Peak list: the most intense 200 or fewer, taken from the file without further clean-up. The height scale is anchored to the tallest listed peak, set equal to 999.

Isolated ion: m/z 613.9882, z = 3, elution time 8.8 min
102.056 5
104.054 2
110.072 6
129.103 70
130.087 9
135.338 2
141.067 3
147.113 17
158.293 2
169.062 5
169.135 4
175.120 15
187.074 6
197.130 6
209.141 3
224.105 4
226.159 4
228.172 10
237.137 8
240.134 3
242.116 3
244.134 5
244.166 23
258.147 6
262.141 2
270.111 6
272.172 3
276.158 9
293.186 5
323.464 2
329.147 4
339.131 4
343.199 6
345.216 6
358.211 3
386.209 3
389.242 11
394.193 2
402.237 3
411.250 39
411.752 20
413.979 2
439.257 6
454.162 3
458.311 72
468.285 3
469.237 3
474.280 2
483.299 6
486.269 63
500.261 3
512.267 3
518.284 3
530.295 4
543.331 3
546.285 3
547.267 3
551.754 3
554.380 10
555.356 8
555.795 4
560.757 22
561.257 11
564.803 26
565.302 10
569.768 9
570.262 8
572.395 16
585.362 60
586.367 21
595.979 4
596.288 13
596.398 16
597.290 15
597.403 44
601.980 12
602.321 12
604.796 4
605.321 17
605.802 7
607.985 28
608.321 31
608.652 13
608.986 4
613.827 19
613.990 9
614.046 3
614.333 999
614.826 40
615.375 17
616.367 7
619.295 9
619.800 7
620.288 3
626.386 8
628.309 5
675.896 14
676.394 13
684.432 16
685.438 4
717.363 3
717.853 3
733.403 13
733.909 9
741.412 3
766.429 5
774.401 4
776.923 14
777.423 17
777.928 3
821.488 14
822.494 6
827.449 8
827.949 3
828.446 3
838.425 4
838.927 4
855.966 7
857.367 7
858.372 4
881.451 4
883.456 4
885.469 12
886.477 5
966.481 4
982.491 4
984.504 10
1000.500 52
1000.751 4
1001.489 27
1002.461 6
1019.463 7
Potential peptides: no reliable match
Precursor neutral mass: 1838.943 Da

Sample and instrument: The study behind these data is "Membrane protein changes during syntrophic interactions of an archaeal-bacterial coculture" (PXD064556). Species listed for the study: Nitratidesulfovibrio vulgaris str. Hildenborough and Methanococcus maripaludis S2. Recorded for this sample: material: whole cells; medium: CCMA medium, anaerobic, 37 °C; time: stationary phase. Proteolysis: trypsin. The fragmentation method was HCD, and the measurements were made on Orbitrap Exploris 480.